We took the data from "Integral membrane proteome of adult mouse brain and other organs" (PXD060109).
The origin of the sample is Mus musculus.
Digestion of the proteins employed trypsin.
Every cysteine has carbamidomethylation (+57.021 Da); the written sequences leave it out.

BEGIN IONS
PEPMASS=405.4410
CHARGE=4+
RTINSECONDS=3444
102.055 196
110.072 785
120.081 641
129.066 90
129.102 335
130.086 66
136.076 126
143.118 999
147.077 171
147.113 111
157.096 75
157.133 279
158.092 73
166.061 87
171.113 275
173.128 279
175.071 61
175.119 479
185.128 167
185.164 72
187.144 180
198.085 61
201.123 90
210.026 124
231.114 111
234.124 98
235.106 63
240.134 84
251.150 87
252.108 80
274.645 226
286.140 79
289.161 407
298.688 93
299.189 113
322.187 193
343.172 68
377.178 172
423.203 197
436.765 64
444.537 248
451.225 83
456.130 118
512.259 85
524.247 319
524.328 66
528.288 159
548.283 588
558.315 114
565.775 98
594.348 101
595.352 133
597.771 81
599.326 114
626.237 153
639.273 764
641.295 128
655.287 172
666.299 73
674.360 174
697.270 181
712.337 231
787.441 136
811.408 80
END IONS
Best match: SSIHNFM(ox)THPEFR
Conf.: confident, 99%
Mods: oxidation on M7; Molecular formula: C71H103N21O21S; Error: -0.6 ppm; Share of listed intensity explained: 33%; Bond coverage: 8 of 12; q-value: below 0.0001; Source protein: Plasma membrane calcium-transporting ATPase 1 (Atp2b1, G5E829); Location: 1139-1151; Species: Mus musculus; Precursor neutral mass: 1617.735 Da; Stretches of unproven order: N5-T8
Ion assignments: 110.072 -> immonium H; 120.081 -> immonium F; 548.283 -> y(4); 175.119 -> y(1); 444.537 -> y(10)^3; 274.645 -> y(4)^2; 102.055 -> immonium E; 322.187 -> y(2); 147.077 -> a(2); 565.775 -> y(9)-CH4SO^2; 451.225 -> y(3); 597.771 -> y(9)^2; 158.092 -> y(1)-NH3; 666.299 -> y(10)^2; 343.172 -> y(5)^2; 175.071 -> b(2)
Likely also present: FGSLVAEEAHR (3+), giving 512.259 -> y(4); 641.295 -> y(5); 712.337 -> y(6); 811.408 -> y(7)